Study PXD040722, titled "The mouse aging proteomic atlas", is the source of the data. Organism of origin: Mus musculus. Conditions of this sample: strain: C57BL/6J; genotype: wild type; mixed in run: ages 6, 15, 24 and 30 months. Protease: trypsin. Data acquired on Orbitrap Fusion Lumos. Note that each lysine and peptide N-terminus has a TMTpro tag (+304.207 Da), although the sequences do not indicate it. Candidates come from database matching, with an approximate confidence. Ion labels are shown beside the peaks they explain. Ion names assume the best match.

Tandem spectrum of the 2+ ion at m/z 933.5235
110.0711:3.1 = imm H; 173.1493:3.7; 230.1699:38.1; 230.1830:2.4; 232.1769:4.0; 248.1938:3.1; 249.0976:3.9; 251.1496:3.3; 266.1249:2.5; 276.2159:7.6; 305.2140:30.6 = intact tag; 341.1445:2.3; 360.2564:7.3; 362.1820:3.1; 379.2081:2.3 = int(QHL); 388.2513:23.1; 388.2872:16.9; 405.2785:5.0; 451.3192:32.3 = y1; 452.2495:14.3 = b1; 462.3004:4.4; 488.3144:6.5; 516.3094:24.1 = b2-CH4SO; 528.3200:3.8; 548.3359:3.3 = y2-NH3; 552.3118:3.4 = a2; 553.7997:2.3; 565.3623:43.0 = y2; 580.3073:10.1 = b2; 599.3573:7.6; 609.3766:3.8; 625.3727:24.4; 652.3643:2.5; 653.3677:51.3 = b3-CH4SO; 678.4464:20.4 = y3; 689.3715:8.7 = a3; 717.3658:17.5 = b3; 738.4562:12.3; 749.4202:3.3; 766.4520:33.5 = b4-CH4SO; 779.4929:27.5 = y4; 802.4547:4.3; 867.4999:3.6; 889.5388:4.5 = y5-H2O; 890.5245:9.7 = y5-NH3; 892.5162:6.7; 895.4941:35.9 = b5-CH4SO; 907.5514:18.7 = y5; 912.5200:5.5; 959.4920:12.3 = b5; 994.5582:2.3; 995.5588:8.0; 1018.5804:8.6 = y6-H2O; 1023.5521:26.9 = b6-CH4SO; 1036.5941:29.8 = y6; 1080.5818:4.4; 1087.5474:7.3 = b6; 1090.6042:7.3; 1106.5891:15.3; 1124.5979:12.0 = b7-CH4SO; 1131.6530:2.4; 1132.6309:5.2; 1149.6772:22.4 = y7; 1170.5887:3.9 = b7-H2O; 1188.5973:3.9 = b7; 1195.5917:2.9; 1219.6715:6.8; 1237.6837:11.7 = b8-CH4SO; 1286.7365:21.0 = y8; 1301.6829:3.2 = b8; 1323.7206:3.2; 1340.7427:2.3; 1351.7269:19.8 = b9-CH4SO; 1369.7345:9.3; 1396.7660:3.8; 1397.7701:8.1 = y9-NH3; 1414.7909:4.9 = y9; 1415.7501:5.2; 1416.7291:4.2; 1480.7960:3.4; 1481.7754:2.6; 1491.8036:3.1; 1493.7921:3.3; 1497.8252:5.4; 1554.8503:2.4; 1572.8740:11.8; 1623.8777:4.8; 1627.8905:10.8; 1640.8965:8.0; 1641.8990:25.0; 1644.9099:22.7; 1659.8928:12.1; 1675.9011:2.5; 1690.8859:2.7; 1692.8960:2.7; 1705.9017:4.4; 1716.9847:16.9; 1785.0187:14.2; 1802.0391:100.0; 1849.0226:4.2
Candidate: M(+15.99)QHLEQTLNK - 99%
Formula: C68[13C]14H138N18[15N]4O24S; Calculated mass: 1865.0326 Da